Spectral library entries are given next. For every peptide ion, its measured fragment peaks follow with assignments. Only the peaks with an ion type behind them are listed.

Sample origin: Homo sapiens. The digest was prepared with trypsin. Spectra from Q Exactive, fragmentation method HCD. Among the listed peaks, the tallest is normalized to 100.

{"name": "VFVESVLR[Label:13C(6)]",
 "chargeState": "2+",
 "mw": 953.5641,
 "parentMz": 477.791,
 "peaks": {"120.081": [96.3, "imm F"], "181.140": [20.1, "y1"], "201.124": [11.6, "int VE-CO"], "219.150": [84.0, "a2"], "229.119": [7.2, "int VE"], "247.145": [44.8, "b2"], "277.197": [6.3, "y2-NH3"], "298.139": [3.4, "int VES-H2O"], "316.150": [3.9, "int VES"], "480.325": [31.0, "y4"], "591.357": [5.3, "y5-H2O"], "609.368": [58.1, "y5"], "708.436": [100.0, "y6"], "855.510": [23.6, "y7"]}}
Assignment confidence: 99%

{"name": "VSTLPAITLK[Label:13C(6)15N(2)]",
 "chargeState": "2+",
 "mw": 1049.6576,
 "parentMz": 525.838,
 "peaks": {"137.117": [10.1, "y1-H2O"], "155.129": [17.8, "y1"], "159.113": [24.5, "a2"], "169.097": [17.0, "b2-H2O"], "187.108": [21.2, "b2"], "270.145": [43.1, "b3-H2O"], "282.181": [10.2, "int LPA"], "325.720": [26.0, "y6++"], "369.259": [14.6, "y3"], "383.229": [19.8, "b4-H2O"], "482.342": [10.0, "y4"], "650.434": [100.0, "y6"], "763.511": [10.7, "y7"], "864.563": [19.3, "y8"], "951.591": [17.1, "y9"]}}
Assignment confidence: 99%